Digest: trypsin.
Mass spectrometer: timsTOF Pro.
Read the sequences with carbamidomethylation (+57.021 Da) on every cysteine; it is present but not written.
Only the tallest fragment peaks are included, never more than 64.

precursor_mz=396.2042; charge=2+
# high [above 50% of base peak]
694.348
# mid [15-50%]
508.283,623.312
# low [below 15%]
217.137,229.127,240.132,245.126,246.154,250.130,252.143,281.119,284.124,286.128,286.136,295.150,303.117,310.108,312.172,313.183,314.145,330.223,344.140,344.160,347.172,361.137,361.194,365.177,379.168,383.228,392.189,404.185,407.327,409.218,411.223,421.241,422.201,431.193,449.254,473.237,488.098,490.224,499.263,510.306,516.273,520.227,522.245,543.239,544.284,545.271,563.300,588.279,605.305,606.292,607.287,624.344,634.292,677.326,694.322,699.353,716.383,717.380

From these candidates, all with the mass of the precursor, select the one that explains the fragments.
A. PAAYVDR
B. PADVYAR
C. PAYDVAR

Chosen: B (PADVYAR).

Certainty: firm
Identified fragments: 694.348 y6, 508.283 y4, 623.312 y5, 409.218 y3, 392.189 y3-NH3, 229.127 y2-NH3, 284.124 b3, 606.292 y5-NH3, 246.154 y2, 605.305 y5-H2O, 365.177 b4-H2O, 677.326 y6-NH3, 286.136 internal-ADV